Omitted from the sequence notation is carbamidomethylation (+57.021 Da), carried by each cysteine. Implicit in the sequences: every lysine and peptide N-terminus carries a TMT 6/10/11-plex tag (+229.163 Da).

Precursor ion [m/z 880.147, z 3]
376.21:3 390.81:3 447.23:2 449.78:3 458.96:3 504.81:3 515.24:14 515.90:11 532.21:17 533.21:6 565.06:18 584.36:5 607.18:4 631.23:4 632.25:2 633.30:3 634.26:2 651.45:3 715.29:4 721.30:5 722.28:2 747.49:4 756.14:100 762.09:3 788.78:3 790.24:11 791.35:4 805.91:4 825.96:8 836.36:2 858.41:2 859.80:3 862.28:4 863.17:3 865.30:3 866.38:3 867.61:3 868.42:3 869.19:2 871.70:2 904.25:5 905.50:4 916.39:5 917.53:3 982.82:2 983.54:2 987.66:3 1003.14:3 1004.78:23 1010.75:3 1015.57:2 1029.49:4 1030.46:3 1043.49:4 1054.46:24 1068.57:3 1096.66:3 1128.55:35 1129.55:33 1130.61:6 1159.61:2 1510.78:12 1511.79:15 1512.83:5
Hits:
* IVAAMSNLVPPVELANPENQFR, 90%
Mods: only the fixed ones
Chemical formula: C115[13C]4H193N30[15N]O34S
Matched intensity: 50%
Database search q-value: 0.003
Protein match: Guanine nucleotide-binding protein G(s) subunit alpha isoforms short (GNAS, P63092)
Location: 106-127
Organism: Homo sapiens
Peptide ends: one end was not made by the enzyme
Order taken from the database: I1-A4, S6-N7, P10-A15, P17-R22
Peak assignments: 515.24 b8 2+, 565.06 b9 2+, 584.36 b4, 715.29 b5, 756.14 y13 2+, 790.24 y6, 791.35 y6 M+1, 904.25 y7, 916.39 b7, 917.53 b7 M+1, 1029.49 b8, 1030.46 b8 M+1, 1054.46 y19-H2O 2+, 1128.55 b9, 1510.78 y13

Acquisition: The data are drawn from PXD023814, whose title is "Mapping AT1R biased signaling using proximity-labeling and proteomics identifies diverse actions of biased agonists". The sample derives from Homo sapiens. Experimental condition: material: cells (streptavidin-enriched proximity-labeled proteins); genotype: doxycycline-inducible AT1R-APEX overexpression; extract: biotin-streptavidin enrichment; method: TMT multiplexed labeling, Orbitrap. Digest: trypsin. Fragmentation type: CID. The fragment scans are low resolution (about ±0.5 m/z).